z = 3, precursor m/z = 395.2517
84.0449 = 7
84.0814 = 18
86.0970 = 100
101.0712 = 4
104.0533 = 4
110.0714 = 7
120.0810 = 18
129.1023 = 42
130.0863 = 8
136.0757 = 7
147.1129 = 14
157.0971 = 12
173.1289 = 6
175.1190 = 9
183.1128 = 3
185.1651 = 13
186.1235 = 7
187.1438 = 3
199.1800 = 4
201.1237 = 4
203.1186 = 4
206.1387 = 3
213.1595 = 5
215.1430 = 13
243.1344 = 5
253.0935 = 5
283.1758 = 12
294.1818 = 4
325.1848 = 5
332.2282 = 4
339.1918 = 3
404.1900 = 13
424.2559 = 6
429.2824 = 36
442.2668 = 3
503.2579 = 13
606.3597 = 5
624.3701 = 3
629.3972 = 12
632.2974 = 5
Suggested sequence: QTIVISLPGKK
Est. probability: 0.99
Modifications: none; Formula: C54H98N14O15; Mass error: -0.3 ppm; Intensity explained: 72%; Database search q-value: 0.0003; Organism: Nematostella vectensis; Precursor neutral mass: 1182.733 Da; Order taken from the database: Q1-V4, S6-L7, G9-K10
Peak annotations: 84.04 [Q-NH3 immonium], 84.08 [K-NH3 immonium], 86.10 [L/I immonium], 101.07 [a1], 129.10 [y1-H2O], 130.09 [y1-NH3], 147.11 [y1], 173.13 [int IS-CO], 183.11 [int IS-H2O], 185.17 [int IV-CO], 186.12 [int GK], 201.12 [int IS], 213.16 [int IV], 215.14 [y4 2+], 283.18 [int PGK], 325.18 [b3-H2O], 332.23 [y3], 424.26 [b4-H2O], 429.28 [y4], 442.27 [b4], 624.37 [b6-H2O], 629.40 [y6]

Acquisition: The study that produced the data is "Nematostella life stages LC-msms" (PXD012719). The sample was obtained from Nematostella vectensis. enzyme=trypsin. MS used: Q Exactive. Fragments with a clear isotope pattern were recalculated as singly charged ions.